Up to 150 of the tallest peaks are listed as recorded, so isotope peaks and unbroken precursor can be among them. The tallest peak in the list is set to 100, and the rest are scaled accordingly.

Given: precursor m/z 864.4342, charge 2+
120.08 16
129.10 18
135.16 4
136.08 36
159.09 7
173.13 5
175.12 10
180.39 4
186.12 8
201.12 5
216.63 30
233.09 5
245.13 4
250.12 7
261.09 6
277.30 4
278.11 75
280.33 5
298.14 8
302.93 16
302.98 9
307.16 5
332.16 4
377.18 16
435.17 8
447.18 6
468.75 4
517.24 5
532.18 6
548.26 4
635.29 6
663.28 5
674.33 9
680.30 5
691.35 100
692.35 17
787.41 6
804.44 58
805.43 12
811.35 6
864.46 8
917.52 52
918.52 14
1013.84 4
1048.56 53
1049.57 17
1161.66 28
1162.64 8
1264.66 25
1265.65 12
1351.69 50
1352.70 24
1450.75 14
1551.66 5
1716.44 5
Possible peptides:
#1 YNVSCIMILPQYQR (secure)
PTMs: none
Formula: C77H122N20O21S2
Theoretical neutral mass: 1726.8535 Da
Precursor error: +0.2 ppm
Bond coverage: 8 of 13
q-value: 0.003
Protein's organism: Homo sapiens
Measured neutral mass: 1726.854 Da
Residues the ladder does not order: Y1-N2, C5-I6, P10-Q13
Interpreted peaks: 175.12 is y_1, 691.35 is y_5, 804.44 is y_6, 917.52 is y_7, 1048.56 is y_8, 1264.66 is y_10, 1351.69 is y_11, 1450.75 is y_12, 278.11 is b_2, 377.18 is b_3, 680.30 is b_6, 811.35 is b_7, 674.33 is y_5-NH3, 787.41 is y_6-NH3, 261.09 is b_2-NH3, 447.18 is b_4-NH3, 663.28 is b_6-NH3, 250.12 is a_2, 245.13 is internal IM, 435.17 is internal SCIM, 517.24 is internal PQYQ, 136.08 is Imm-Y, 692.35 is y_5 isotope, 918.52 is y_7 isotope, 1049.57 is y_8 isotope, 1265.65 is y_10 isotope, 1352.70 is y_11 isotope

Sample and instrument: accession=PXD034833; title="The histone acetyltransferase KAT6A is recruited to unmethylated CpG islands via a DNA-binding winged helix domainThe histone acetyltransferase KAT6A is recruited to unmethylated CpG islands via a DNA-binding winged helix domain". Species sampled: Homo sapiens. Sample details: strain: HEK293; material: cells; extract: FLAG immunoprecipitation. Cleaved with trypsin. Setup: Q Exactive HF, HCD.